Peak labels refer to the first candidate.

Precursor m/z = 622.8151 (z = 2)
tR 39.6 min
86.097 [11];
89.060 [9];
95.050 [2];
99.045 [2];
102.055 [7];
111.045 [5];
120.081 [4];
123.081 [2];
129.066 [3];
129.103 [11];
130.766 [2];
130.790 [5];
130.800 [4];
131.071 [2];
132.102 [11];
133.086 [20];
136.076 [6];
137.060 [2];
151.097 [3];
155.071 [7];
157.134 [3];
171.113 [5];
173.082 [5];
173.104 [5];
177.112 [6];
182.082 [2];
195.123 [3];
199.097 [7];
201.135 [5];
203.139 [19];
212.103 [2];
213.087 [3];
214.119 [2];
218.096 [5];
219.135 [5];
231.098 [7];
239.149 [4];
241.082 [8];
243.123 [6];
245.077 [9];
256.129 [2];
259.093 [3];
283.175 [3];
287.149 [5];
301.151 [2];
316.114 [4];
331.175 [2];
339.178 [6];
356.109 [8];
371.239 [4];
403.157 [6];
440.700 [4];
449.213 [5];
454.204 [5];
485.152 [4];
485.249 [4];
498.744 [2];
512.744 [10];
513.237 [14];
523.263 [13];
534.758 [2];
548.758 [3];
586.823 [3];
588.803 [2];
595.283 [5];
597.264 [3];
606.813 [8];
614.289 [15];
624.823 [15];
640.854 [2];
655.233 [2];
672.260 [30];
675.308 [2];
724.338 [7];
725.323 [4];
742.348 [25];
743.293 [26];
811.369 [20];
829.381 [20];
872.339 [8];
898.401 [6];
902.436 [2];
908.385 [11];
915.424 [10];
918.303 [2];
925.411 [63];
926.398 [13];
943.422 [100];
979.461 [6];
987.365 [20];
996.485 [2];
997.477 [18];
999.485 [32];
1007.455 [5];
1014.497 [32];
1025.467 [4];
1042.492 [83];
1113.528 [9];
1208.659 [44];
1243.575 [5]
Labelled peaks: 132.102 is y1 +L; 203.139 is y2 +A; 485.249 is b4; 614.289 is b5 +E; 742.348 is b6 +Q; 829.381 is b7 +S; 943.422 is b8 +N; 1042.492 is b9 +V; 1113.528 is b10 +A; 597.264 is b5-NH3; 724.338 is b6-H2O; 725.323 is b6-NH3; 811.369 is b7-H2O; 925.411 is b8-H2O; 926.398 is b8-NH3; 1025.467 is b9-NH3; 512.744 is b9-H2O(2+); 513.237 is b9-NH3(2+); 548.758 is b10-NH3(2+); 915.424 is a8; 1014.497 is a9; 171.113 is int VA; 214.119 is int NV; 301.151 is int SNV; 86.097 is imm L/I; 102.055 is imm E
Rank 1: QREAEQSNVAL - confident
Modified residues: none; Monoisotopic mass: 1243.6157 Da; Matched intensity: 49%; Bond coverage: 7 of 10; Order not shown by the fragments: Q1-A4

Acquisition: The sample material stems from Homo sapiens. Recorded for this sample: material: lung tumor tissue; clinical group: non-small cell lung carcinoma; extract: MHC class I immunoprecipitation (W6/32), eluted peptides. Undigested sample; no protease applied. These spectra were measured on orbitrap.